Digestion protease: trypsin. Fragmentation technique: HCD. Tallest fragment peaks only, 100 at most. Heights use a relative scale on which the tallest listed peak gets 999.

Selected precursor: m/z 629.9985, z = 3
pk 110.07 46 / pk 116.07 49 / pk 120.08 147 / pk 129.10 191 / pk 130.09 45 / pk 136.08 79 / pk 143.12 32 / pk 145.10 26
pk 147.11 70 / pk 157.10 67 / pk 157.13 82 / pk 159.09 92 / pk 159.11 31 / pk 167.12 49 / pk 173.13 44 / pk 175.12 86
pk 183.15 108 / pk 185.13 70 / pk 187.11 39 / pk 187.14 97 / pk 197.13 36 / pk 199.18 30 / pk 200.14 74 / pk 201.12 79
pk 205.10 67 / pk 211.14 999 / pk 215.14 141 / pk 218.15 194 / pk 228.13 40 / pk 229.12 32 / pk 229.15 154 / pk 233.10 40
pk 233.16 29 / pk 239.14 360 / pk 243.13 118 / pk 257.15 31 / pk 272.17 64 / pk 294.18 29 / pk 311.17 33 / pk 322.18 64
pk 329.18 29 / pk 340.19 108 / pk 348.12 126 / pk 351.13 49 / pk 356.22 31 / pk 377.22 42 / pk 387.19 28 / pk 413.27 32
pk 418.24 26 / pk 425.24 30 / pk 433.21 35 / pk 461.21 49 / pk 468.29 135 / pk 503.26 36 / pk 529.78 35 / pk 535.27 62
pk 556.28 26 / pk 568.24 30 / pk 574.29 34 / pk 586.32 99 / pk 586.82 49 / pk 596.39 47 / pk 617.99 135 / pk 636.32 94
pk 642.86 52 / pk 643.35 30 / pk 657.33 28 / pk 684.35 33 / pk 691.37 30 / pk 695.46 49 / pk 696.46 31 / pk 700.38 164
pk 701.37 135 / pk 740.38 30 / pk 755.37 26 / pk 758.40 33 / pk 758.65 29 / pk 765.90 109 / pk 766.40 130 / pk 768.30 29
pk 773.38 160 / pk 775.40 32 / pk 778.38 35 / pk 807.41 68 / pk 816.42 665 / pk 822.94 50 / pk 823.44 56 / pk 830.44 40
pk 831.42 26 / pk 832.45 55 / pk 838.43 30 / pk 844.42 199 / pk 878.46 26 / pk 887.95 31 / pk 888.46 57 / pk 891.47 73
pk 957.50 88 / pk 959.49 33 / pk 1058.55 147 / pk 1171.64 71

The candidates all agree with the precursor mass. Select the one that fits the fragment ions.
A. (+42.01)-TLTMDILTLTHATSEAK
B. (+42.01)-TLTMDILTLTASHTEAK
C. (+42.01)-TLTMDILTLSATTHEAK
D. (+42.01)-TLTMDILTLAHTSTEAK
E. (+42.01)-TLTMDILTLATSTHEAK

D, that is, (+42.01)-TLTMDILTLAHTSTEAK. Ion matches (b and y): 15 for A, 14 for B, 14 for C, 18 for D and 16 for E.

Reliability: 99%
Peaks accounted for: 147.11 (y1), 218.15 (y2), 535.27 (y5), 636.32 (y6), 773.38 (y7), 387.19 (y7^2), 844.42 (y8), 957.50 (y9), 1058.55 (y10), 529.78 (y10^2), 1171.64 (y11), 586.32 (y11^2), 642.86 (y12^2), 700.38 (y13^2), 765.90 (y14^2), 816.42 (y15^2), 257.15 (b2), 830.44 (b7), 129.10 (y1-H2O), 130.09 (y1-NH3), 200.14 (y2-H2O), 201.12 (y2-NH3), 329.18 (y3-H2O), 755.37 (y7-H2O), 691.37 (y13-H2O^2), 807.41 (y15-H2O^2), 239.14 (b2-H2O), 340.19 (b3-H2O), 116.07 (a1), 229.15 (a2), 348.12 (TMD internal), 461.21 (LTMD internal), 110.07 (immonium H), 766.40 (y14^2 M+1)